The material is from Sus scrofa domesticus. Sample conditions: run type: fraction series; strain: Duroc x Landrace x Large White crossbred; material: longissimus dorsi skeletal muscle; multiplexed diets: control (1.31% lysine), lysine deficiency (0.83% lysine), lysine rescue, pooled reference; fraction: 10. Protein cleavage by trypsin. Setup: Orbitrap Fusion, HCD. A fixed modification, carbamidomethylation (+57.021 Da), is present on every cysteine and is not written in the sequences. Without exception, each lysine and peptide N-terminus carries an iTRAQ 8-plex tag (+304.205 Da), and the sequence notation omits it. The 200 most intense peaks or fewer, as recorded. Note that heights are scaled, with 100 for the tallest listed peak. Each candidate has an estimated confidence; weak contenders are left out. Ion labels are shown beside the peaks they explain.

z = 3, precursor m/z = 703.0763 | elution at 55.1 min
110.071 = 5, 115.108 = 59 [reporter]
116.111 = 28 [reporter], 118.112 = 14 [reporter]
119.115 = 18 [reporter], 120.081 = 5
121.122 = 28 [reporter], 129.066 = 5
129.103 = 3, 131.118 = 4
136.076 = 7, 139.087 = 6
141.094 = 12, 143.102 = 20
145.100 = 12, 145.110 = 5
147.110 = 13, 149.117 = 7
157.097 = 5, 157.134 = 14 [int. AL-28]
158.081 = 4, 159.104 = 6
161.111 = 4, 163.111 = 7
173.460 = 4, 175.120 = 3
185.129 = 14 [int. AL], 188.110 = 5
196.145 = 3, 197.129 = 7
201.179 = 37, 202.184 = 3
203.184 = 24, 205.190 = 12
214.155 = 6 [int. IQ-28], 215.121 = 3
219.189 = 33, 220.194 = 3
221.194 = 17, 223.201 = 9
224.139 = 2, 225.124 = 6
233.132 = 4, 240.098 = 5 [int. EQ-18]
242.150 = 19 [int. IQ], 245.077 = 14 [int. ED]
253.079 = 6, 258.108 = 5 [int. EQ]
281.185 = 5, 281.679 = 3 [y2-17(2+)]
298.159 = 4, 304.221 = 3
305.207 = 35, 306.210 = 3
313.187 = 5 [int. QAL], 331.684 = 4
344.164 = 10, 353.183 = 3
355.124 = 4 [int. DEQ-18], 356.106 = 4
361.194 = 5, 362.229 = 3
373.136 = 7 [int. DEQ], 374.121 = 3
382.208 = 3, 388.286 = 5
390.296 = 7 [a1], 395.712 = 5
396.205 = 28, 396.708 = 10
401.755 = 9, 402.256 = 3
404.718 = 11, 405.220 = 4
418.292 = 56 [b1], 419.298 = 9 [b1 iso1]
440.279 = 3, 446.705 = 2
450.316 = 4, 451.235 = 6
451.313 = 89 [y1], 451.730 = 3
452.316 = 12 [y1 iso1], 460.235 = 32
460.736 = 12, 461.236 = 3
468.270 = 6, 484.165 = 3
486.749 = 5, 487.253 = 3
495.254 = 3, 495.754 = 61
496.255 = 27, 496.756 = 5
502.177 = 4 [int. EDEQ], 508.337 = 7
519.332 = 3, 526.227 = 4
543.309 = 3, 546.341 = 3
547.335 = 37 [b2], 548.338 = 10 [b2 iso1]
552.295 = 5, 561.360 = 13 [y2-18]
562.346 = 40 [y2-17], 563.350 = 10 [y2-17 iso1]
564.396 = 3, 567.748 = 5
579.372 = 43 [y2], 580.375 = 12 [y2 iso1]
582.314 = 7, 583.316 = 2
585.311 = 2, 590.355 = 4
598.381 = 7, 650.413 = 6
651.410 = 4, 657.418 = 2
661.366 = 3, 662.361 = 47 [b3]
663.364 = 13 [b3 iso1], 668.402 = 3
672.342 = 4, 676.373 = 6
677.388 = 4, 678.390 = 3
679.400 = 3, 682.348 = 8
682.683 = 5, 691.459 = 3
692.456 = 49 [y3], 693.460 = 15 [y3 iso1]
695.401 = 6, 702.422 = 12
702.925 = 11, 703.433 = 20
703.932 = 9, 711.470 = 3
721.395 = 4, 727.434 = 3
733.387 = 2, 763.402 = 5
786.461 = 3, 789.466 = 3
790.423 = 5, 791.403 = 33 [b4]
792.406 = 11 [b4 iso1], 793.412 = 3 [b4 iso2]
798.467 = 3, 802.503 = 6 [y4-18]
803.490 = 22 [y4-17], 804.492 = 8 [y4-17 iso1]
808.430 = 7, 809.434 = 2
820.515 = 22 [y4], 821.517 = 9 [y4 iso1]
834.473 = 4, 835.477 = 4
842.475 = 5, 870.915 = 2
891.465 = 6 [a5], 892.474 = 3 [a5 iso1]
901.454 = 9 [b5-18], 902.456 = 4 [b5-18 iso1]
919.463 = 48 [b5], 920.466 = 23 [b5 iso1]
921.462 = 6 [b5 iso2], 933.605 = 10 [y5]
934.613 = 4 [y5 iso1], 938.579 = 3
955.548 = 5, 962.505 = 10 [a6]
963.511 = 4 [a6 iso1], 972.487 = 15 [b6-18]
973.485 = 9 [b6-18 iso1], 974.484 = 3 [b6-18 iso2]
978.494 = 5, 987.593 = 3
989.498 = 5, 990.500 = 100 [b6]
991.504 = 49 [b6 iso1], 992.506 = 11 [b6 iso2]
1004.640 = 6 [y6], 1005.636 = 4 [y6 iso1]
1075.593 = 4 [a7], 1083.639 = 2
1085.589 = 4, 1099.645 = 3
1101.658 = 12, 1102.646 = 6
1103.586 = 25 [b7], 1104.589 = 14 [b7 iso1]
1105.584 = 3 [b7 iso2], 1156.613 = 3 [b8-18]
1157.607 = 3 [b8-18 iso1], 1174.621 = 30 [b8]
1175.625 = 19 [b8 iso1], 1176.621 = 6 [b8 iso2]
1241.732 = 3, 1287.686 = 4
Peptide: IEDEQALAIQLQK
How sure: 0.50
Other possibilities: IEDEQALALQLQK, 0.50
Mass alone cannot separate the I and L versions.
Measured neutral mass: 2106.207 Da